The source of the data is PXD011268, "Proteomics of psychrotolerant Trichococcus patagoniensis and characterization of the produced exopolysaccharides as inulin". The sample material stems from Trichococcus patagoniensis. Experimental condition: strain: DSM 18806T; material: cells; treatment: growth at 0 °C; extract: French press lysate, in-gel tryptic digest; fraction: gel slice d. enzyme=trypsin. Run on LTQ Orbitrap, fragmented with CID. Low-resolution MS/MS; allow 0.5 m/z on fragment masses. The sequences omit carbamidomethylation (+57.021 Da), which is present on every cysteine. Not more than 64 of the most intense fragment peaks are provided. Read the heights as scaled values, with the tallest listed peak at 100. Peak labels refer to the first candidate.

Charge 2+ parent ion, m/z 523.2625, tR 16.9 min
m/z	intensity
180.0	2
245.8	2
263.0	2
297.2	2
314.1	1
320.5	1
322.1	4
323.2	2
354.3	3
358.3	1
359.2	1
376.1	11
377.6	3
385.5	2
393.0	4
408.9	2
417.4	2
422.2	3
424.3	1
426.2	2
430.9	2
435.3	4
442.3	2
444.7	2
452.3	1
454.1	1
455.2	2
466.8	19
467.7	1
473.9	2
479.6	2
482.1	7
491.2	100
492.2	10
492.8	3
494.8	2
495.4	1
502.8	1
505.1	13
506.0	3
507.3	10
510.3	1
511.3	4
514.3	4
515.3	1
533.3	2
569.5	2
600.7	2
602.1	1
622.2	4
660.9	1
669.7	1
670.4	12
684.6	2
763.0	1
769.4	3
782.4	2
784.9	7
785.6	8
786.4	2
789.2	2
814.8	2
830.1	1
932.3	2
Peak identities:
ion	m/z
y7++	466.8
y5+	670.4
b3+	376.1
y4+	507.3
y2+	322.1
precursor-H2O++	514.3
a4+	511.3
Match: IM(+15.99)DYGKFR [very high]
PTMs: oxidation on M2
Elemental formula: C47H72N12O13S
Error: +4.0 ppm
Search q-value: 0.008
Protein: Translation initiation factor IF-3 (infC, A0A2T5IQY1)
Residues: 55-62
Species: Trichococcus patagoniensis
Residues whose order the peaks leave open: M2-D3, G5-K6, F7-R8